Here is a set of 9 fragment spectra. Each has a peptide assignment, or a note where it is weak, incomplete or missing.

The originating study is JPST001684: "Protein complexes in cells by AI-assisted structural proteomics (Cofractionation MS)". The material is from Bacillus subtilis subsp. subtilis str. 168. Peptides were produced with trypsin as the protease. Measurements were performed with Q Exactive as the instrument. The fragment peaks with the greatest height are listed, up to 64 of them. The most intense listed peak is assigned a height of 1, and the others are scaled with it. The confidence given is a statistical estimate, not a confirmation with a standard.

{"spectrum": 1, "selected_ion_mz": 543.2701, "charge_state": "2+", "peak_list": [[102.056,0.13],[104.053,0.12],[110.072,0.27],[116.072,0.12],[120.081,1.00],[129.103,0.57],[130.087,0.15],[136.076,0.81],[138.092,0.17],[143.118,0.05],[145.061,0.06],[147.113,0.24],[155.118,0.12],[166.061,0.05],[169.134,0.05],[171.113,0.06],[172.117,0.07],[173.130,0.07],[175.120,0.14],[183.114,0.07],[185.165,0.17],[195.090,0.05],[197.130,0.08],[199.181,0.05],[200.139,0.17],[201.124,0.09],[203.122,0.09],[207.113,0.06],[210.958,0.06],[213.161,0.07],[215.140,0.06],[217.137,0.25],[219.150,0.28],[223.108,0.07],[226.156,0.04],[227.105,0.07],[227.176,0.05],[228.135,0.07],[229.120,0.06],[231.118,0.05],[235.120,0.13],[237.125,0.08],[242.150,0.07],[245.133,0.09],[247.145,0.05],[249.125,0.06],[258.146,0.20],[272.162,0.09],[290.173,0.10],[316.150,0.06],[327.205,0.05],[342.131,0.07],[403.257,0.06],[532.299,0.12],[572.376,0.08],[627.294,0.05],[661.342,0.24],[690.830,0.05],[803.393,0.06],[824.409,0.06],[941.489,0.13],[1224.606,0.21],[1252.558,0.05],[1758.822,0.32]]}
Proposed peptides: unassigned

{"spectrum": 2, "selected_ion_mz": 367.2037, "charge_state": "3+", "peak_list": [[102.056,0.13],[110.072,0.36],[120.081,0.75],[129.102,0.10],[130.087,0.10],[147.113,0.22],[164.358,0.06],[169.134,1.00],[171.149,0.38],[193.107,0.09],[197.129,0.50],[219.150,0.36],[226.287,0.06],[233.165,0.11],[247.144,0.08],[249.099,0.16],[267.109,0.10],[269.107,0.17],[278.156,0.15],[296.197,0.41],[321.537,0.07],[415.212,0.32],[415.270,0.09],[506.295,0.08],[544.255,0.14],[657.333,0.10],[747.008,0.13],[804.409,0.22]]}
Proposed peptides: not identified

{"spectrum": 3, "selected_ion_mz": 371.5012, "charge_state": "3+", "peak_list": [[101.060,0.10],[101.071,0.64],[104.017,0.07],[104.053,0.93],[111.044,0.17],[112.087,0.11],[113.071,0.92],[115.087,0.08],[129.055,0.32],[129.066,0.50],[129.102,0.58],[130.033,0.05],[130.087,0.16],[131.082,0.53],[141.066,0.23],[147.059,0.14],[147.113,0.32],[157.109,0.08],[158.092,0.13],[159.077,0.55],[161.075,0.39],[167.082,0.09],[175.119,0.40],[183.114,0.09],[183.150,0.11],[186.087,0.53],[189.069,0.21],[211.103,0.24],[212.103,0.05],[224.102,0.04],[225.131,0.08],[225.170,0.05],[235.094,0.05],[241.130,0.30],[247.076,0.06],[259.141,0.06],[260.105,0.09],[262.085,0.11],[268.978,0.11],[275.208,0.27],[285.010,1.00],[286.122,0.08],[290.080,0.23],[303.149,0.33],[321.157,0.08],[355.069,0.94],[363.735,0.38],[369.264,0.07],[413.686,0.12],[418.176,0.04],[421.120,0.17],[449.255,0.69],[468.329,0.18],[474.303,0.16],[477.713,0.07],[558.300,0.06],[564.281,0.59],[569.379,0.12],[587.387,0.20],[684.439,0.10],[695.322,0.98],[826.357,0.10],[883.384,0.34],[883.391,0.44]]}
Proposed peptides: {"TGAGMMDC[+71.0371]KK": "good"}
Protein: Elongation factor Ts (tsf, P80700)
Assigned peaks: 104.053 M immonium, 129.102 y1-H2O, 130.087 y1-NH3, 131.082 a2, 141.066 b2-H2O, 147.113 y1, 159.077 b2, 186.087 int(GAG), 212.103 b3-H2O, 225.131 y3^2, 260.105 int(AGM), 275.208 y2, 413.686 y6^2, 418.176 b5, 421.120 int(MDC[+71.0371]), 449.255 y3, 477.713 y8^2, 564.281 y4, 695.322 y5, 826.357 y6, 883.384 y7

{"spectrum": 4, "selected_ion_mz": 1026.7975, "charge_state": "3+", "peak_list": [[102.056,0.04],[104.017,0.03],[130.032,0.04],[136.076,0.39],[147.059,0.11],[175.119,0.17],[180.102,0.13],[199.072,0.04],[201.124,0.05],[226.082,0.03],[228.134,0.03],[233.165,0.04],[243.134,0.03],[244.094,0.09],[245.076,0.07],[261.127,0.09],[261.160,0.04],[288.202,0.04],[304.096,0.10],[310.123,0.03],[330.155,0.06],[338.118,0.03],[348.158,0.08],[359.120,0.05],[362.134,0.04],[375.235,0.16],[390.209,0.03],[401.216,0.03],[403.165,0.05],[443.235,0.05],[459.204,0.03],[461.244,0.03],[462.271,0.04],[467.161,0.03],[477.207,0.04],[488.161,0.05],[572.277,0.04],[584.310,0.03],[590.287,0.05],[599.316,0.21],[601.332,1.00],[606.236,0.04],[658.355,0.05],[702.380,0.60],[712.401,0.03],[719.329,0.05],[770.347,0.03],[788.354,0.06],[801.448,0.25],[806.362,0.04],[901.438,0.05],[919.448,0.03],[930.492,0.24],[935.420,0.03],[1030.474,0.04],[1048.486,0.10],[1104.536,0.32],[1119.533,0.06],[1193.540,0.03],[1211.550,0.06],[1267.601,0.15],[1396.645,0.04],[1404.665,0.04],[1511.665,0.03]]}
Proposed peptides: {"IM[+15.9949]SLEESLEYLNEDEYC[+71.0371]EVTPESIR": "good"}
Protein: Large ribosomal subunit assembly factor BipA (bipA, O07631)
Assigned peaks: 102.056 E immonium, 136.076 Y immonium, 175.119 y1, 201.124 int(SL), 226.082 int(NE-H2O), 228.134 int(LN), 243.134 int(LE), 244.094 int(NE), 245.076 int(ED), 261.127 b2, 288.202 y2, 304.096 int(C[+71.0371]E), 310.123 int(YC[+71.0371]-CO), 338.118 int(YC[+71.0371]), 348.158 b3, 359.120 int(NED), 375.235 y3, 403.165 int(C[+71.0371]EV), 443.235 b4-H2O, 461.244 b4, 467.161 int(EYC[+71.0371]), 488.161 int(NEDE), 572.277 b5-H2O, 584.310 y5-NH3, 590.287 b5, 601.332 y5, 702.380 y6, 719.329 b6, 788.354 b7-H2O, 801.448 y7, 806.362 b7, 901.438 b8-H2O, 919.448 b8, 930.492 y8, 1030.474 b9-H2O, 1048.486 b9, 1104.536 y9, 1193.540 b10-H2O, 1211.550 b10, 1267.601 y10, 1396.645 y11, 1511.665 y12

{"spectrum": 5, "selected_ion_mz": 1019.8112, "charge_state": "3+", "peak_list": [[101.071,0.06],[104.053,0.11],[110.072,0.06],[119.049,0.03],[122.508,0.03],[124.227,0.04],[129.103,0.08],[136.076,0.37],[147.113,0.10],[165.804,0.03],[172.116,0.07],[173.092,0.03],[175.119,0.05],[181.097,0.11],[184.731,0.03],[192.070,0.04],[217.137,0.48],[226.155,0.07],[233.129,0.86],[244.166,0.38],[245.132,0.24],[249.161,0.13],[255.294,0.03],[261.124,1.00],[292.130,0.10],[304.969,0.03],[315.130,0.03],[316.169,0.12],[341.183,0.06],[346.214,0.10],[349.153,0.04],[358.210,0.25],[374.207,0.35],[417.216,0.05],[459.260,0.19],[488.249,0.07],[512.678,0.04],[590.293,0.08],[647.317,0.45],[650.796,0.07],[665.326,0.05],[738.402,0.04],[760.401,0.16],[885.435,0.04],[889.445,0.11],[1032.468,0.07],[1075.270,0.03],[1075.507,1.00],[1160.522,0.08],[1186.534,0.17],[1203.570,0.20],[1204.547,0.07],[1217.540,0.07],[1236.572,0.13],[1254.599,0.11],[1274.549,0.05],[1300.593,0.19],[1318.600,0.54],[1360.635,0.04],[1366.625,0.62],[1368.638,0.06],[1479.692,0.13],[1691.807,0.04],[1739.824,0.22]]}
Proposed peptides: {"MLATAIHM[Oxidation]M[Oxidation]QGTPYIYQGEELGMTNPK": "firm"}
Molecular formula: C132H209N33O42S4; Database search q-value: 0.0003; Protein: Trehalose-6-phosphate hydrolase (treA, P39795)
Assigned peaks: 101.071 Q immonium, 104.053 M immonium, 110.072 H immonium, 129.103 y1-H2O, 136.076 Y immonium, 147.113 y1, 173.092 int(AT), 217.137 a2, 226.155 y2-H2O, 233.129 int(PY-CO), 244.166 y2, 245.132 b2, 261.124 int(PY), 292.130 int(YQ), 315.130 int(QGE), 316.169 b3, 341.183 y3-NH3, 349.153 int(YQG), 358.210 y3, 374.207 int(PYI), 417.216 b4, 459.260 y4, 488.249 b5, 590.293 y5, 647.317 y6, 650.796 b12-H2O^2, 665.326 int(PYIYQ), 738.402 b7, 760.401 y7, 885.435 b8, 889.445 y8, 1032.468 b9, 1075.507 y10, 1160.522 b10, 1186.534 y11-NH3, 1203.570 y11, 1217.540 b11, 1254.599 b12-CH4SO, 1300.593 b12-H2O, 1318.600 b12, 1366.625 y12, 1479.692 y13, 1691.807 b15, 1739.824 y15

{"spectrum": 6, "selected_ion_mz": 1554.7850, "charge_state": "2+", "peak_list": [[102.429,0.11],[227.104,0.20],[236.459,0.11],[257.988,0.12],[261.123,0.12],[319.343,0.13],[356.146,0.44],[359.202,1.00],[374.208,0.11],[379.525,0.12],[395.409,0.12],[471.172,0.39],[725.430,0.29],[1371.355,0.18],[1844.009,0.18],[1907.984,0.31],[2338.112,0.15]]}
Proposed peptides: {"ILPEEDMPYLPDGTPIDIM[Oxidation]LNPLGVPSR": "tentative"}
Assigned peaks: 356.146 int(PEE), 359.202 y3, 374.208 int(PYL), 471.172 int(PEED), 725.430 y7, 1907.984 y18

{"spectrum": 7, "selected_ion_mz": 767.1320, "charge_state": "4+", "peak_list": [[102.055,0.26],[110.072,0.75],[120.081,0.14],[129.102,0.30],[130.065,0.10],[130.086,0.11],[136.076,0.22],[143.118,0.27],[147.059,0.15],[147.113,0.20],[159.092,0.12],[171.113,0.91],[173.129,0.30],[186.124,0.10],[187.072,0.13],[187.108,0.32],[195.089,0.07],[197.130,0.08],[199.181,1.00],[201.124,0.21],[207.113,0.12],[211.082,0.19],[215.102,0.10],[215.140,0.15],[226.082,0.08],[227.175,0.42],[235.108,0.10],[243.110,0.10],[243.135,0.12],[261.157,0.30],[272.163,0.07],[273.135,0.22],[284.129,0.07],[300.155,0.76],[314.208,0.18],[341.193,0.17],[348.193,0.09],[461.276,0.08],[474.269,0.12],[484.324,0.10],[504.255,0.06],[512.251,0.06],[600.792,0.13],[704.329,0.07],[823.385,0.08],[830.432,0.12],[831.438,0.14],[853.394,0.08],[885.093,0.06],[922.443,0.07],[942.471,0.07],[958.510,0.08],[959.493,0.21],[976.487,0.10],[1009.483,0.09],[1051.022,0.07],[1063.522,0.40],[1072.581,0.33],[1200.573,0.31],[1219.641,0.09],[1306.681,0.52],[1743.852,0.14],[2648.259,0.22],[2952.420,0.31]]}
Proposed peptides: {"LGELC[+71.0371]LEHGVTVVSDEIHSDLMLYGHK": "good"}
Protein: Cystathionine beta-lyase PatB (patB, Q08432)
Assigned peaks: 102.055 E immonium, 110.072 H immonium, 129.102 y1-H2O, 130.086 y1-NH3, 136.076 Y immonium, 143.118 a2, 147.113 y1, 171.113 b2, 272.163 a3, 300.155 b3, 341.193 y3, 504.255 y4, 512.251 b9^2, 600.792 y10^2, 885.093 y23^3, 976.487 y8, 1063.522 y9, 1200.573 y10, 1743.852 y15, 2952.420 y26

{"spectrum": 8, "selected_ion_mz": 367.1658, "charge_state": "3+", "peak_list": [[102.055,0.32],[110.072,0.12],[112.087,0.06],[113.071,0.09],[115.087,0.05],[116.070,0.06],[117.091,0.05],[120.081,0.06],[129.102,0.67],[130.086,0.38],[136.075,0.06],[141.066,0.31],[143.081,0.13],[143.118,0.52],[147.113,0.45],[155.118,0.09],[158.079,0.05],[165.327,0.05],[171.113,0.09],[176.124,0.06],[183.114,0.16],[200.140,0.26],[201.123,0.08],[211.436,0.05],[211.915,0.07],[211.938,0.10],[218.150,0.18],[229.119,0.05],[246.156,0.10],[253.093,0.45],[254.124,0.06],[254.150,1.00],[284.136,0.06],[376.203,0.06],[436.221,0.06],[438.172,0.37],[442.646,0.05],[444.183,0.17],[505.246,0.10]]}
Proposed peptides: {"DHNAPESMAK": "good"}
Molecular formula: C44H70N14O17S; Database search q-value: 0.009; Protein: Uncharacterized transporter YdgF (ydgF, P96704)
Assigned peaks: 102.055 E immonium, 110.072 H immonium, 129.102 y1-H2O, 130.086 y1-NH3, 147.113 y1, 200.140 y2-H2O, 201.123 y2-NH3, 218.150 y2, 253.093 b2, 436.221 y4, 438.172 b4

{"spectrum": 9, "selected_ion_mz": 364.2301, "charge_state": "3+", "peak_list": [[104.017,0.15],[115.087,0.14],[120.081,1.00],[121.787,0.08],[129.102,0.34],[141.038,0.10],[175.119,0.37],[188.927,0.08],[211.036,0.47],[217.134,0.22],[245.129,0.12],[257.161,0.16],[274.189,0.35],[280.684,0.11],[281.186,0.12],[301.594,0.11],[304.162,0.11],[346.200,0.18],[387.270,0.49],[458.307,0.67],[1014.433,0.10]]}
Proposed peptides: {"LKPFFALVR": "good"}
Molecular formula: C55H87N13O10; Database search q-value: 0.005; Protein: Multidrug resistance ABC transporter ATP-binding/permease protein BmrA (bmrA, O06967)
Assigned peaks: 120.081 F immonium, 175.119 y1, 217.134 int(PF-CO), 245.129 int(PF), 257.161 y2-NH3, 274.189 y2, 387.270 y3, 458.307 y4